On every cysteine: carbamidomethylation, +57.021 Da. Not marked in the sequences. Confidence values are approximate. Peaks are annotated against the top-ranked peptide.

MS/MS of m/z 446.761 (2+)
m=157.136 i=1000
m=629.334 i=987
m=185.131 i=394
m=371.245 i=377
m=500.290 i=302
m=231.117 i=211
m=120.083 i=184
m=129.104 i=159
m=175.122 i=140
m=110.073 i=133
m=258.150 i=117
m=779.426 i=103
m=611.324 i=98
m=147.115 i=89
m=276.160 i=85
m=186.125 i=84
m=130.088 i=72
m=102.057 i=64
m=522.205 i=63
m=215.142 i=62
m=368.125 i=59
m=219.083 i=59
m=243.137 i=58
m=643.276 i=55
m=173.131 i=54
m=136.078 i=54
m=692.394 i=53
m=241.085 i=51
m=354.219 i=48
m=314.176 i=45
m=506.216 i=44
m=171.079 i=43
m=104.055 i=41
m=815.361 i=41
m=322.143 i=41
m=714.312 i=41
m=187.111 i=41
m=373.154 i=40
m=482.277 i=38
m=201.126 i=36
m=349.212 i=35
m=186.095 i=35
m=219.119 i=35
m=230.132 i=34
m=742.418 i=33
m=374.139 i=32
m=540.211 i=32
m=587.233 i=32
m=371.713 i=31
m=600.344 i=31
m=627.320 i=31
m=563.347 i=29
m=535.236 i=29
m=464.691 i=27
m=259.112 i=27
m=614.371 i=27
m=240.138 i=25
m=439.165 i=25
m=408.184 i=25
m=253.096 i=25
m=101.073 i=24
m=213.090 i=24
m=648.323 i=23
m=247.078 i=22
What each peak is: y1 (147.115), y3 (349.212), y5 (563.347), y6 (692.394), y7 (779.426), b2 (201.126), y1-H2O (129.104), y1-NH3 (130.088), a2 (173.131), E immonium (102.057)
Putative peptide: LSETITTK, 0.90
Theoretical neutral mass: 891.4913 Da; Share of listed intensity explained: 11%; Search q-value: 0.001; Residues whose order the peaks leave open: T4-I5

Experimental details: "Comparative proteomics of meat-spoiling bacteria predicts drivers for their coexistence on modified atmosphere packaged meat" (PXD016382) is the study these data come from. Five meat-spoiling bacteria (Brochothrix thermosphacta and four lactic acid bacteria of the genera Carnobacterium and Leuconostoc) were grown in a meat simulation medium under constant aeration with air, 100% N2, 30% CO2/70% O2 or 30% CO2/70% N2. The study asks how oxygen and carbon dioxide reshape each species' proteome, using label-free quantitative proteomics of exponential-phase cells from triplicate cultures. Sample details: material: bacterial cells; medium: meat simulation medium; time: exponential growth phase. Digestion was done with trypsin. The spectra come from Q Exactive HF-X, and fragmentation was by HCD.